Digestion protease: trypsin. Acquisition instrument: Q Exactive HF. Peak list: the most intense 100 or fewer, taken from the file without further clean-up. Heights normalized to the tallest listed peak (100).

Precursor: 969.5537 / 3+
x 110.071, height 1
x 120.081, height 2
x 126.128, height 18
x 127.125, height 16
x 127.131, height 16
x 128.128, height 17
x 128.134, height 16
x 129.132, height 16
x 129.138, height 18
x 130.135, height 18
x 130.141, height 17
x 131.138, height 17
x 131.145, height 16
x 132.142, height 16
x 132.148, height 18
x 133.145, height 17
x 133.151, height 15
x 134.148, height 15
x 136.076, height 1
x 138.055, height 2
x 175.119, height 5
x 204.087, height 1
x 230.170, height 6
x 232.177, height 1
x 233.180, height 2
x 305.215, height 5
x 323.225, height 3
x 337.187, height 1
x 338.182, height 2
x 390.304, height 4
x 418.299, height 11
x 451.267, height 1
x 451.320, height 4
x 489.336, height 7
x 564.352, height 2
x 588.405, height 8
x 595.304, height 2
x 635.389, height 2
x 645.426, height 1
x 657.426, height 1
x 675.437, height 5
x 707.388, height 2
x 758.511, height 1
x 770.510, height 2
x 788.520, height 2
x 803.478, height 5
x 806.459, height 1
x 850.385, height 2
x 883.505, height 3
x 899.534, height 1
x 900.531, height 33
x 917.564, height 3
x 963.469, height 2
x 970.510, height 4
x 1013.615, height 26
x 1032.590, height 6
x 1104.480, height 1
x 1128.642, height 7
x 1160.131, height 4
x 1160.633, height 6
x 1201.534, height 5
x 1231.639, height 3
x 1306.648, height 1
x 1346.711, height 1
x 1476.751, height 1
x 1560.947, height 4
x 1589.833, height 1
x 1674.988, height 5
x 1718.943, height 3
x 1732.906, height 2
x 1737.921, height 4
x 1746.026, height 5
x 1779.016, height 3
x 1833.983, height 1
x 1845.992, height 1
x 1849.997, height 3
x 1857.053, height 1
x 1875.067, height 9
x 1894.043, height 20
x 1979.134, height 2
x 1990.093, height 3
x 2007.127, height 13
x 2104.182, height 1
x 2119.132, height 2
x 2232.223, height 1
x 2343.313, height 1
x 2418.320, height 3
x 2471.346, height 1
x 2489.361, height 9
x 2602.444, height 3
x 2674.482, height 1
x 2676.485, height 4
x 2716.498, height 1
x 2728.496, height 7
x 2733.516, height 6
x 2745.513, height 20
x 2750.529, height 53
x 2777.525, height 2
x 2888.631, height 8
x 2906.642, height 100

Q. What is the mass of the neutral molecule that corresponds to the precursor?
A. 2905.639 Da, from (m/z − 1.00728) × 3.

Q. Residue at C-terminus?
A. Arginine [R].

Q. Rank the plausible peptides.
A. (tmtpro)-IAVSIEDEANK(tmtpro)DLPPAALLYR
Posterior probability: 0.99
Alternative assignments: none

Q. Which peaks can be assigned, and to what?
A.
mz,ion
126.128,reporter ion
127.125,reporter ion
127.131,reporter ion
128.128,reporter ion
128.134,reporter ion
129.132,reporter ion
129.138,reporter ion
130.135,reporter ion
130.141,reporter ion
131.138,reporter ion
131.145,reporter ion
132.142,reporter ion
132.148,reporter ion
133.145,reporter ion
133.151,reporter ion
134.148,reporter ion
136.076,imm. Y
175.119,y1
305.215,whole tag
337.187,int(PPAA)
338.182,y2
390.304,a1
418.299,b1
451.267,y3
489.336,b2
564.352,y4
588.405,b3
635.389,y5
657.426,b4-H2O
675.437,b4
770.510,b5-H2O
788.520,b5
803.478,y7
883.505,y8-NH3
900.531,y8
917.564,b6
1013.615,y9
1032.590,b7
1128.642,y10
1160.131,y18^2+
1160.633,y18^2+ iso1
1346.711,b10
1560.947,y11
1674.988,y12
1746.026,y13
1779.016,b11
1857.053,y14-H2O
1875.067,y14
1894.043,b12
1979.134,a13
1990.093,y15
2007.127,b13
2104.182,b14
2119.132,y16
2232.223,y17
2343.313,b17
2418.320,y19
2471.346,y20-H2O
2489.361,y20
2906.642,p

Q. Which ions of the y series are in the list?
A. y1, y2, y3, y4, y5, y7, y8, y9, y10, y11, y12, y13, y14, y15, y16, y17, y18, y19 and y20.

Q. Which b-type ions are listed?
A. b1, b2, b3, b4, b5, b6, b7, b10, b11, b12, b13, b14 and b17.